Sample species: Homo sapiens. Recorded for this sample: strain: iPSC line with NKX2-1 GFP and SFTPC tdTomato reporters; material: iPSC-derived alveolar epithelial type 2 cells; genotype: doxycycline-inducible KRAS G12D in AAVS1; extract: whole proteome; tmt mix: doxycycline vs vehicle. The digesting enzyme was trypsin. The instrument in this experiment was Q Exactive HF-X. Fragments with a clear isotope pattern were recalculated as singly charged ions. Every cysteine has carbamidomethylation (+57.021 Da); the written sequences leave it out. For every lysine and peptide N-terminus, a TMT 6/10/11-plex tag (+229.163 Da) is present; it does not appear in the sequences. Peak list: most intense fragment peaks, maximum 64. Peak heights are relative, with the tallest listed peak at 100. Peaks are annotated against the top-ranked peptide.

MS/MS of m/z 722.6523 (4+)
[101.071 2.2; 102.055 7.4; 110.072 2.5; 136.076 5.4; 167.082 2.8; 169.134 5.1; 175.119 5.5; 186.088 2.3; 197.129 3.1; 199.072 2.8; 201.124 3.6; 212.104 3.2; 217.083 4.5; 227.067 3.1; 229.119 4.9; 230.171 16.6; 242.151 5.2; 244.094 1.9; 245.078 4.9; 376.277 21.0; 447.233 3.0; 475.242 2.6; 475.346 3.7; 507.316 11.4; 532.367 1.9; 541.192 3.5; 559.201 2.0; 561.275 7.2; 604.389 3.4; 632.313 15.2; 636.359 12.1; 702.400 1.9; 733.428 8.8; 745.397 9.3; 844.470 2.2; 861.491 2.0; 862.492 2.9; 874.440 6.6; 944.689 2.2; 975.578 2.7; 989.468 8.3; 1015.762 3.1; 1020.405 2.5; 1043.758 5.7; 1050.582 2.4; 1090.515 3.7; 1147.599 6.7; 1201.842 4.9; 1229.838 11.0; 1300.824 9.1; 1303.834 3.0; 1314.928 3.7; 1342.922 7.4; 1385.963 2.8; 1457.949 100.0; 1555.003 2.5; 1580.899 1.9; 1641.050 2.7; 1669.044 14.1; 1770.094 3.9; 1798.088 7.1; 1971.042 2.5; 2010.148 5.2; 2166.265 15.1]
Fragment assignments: 175.119 (y1); 447.233 (y4); 561.275 (y5); 632.313 (y6); 745.397 (y7); 874.440 (y8); 989.468 (y9); 1090.515 (y10); 944.689 (b2); 1043.758 (b3); 1229.838 (b4); 1342.922 (b5); 1457.949 (b6); 1555.003 (b7); 1669.044 (b8); 1798.088 (b9); 1015.762 (a3); 1201.842 (a4); 1314.928 (a5); 1641.050 (a8); 1770.094 (a9); 186.088 (int AN); 199.072 (int TN(deam)-H2O); 201.124 (int LD-CO); 212.104 (int PN); 217.083 (int TN(deam)); 227.067 (int N(deam)E-H2O); 229.119 (int LD); 244.094 (int NE); 245.078 (int N(deam)E); 102.055 (immonium E); 230.171 (cleaved tag)
Ranked matches: {"KKVWLDPNETN(deam)EIANANSR": "confident, 99%"}
Elemental formula: C118[13C]12H210N31[15N]3O39
Calculated mass: 2886.5808 Da
Precursor mass error: -0.2 ppm
Share of listed intensity explained: 64%
Bond coverage: 15 of 18
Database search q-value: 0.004
Protein's organism: Homo sapiens
Observed mass: 2886.580 Da